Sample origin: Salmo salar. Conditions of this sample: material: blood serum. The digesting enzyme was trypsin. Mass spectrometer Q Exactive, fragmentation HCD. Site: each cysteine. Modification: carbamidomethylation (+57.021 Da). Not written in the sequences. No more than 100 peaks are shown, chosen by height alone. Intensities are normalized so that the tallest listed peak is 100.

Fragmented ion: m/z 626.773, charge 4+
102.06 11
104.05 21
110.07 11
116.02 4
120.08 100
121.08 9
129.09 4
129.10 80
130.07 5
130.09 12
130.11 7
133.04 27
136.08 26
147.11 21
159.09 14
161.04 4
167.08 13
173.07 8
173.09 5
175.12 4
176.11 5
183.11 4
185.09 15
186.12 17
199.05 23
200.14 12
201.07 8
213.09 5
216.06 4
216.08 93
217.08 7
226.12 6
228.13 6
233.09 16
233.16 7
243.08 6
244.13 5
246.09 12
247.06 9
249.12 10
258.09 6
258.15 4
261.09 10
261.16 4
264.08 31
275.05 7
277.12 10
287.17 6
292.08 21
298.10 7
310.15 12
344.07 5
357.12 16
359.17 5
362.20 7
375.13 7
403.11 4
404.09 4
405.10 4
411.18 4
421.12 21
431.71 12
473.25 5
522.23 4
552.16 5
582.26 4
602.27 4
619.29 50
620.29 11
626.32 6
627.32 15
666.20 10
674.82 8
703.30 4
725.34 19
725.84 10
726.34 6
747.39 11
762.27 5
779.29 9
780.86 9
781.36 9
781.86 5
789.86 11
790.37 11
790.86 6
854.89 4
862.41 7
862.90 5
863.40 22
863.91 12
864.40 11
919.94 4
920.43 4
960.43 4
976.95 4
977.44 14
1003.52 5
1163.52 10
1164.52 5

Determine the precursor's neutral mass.
2503.063 Da; that is (m/z − 1.00728) times 4.

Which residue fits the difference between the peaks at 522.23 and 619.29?
A residue mass of 97.05, that of proline (P), matches the observed gap of 97.06.

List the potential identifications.
CMEMNLFETGKWN[Deamidated]DKPCSQK
Certainty: very strong

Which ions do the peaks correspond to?
102.06 [immonium E], 104.05 [immonium M], 120.08 [immonium F], 121.08 [immonium F 13C], 129.10 [y1-H2O], 130.09 [y1-NH3], 130.11 [y1-H2O 13C], 133.04 [a1], 147.11 [y1], 159.09 [immonium W], 173.09 [y3-NH3 2+], 186.12 [internal GK], 200.14 [internal NL-CO], 228.13 [internal NL], 233.09 [internal ME-CO], 233.16 [internal LF-CO], 243.08 [internal ME-H2O], 244.13 [internal DK], 246.09 [internal MN], 249.12 [internal FE-CO], 258.09 [internal PC], 258.15 [y2-NH3], 261.09 [internal ME], 261.16 [internal LF], 264.08 [a2], 277.12 [internal FE], 287.17 [internal TGK], 292.08 [b2], 310.15 [y5 2+], 357.12 [internal EMN-H2O], 359.17 [internal MNL], 362.20 [y3], 375.13 [internal EMN], 403.11 [b3-H2O], 421.12 [b3], 431.71 [y7 2+], 473.25 [internal TGKW], 522.23 [y4], 552.16 [b4], 582.26 [y9 2+], 602.27 [y5-NH3], 619.29 [y5], 620.29 [y5 13C], 666.20 [b5], 674.82 [y11 2+], 725.34 [y12 2+], 725.84 [y12 2+ 13C], 726.34 [y12 2+ 13C2], 747.39 [y6], 762.27 [b6-NH3], 779.29 [b6], 780.86 [y13-H2O 2+], 781.36 [y13-H2O 2+ 13C], 781.86 [y13-H2O 2+ 13C2], 789.86 [y13 2+], 854.89 [y14-NH3 2+], 862.41 [y7], 863.40 [y14 2+], 919.94 [y15 2+], 920.43 [y15 2+ 13C], 976.95 [y16 2+], 977.44 [y8], 1163.52 [y9], 1164.52 [y9 13C]